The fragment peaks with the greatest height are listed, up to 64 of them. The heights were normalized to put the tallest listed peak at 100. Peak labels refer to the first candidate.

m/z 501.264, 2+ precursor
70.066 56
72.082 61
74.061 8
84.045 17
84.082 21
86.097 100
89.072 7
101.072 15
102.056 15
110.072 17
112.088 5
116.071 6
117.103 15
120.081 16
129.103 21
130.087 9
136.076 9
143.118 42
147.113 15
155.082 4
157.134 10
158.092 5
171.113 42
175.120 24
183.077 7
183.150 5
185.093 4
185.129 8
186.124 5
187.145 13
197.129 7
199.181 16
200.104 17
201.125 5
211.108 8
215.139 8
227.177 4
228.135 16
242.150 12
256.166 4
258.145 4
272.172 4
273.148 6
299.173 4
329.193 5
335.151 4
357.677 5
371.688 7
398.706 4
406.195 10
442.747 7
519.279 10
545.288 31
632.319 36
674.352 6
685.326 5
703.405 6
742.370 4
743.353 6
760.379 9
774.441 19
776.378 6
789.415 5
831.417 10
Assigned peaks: 175.12 = y1, 335.15 = y2, 545.29 = y4, 273.15 = y4++, 632.32 = y5, 760.38 = y6, 831.42 = y7, 171.11 = b2, 242.15 = b3, 158.09 = y1-NH3, 742.37 = y6-H2O, 743.35 = y6-NH3, 371.69 = y6-H2O++, 143.12 = a2, 157.13 = int(LA-CO), 185.09 = int(SP), 185.13 = int(LA), 200.10 = int(AQ), 70.07 = P immonium, 84.05 = Q-NH3 immonium, 86.10 = L/I immonium, 101.07 = Q immonium, 112.09 = R-NH3 immonium
Proposed peptides:
1. GLAQSPLC(cam)R, probability 0.99
From protein: Leucine-rich repeat-containing protein 58 (LRRC58, Q96CX6)
Stretches of unproven order: G1-L2, P6-L7

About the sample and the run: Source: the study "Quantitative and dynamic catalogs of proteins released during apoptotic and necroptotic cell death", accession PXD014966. The sample under study is from Homo sapiens. The sample: time: 7 h; method: label-free. The proteins had been digested by trypsin. Peptide fragmentation: HCD.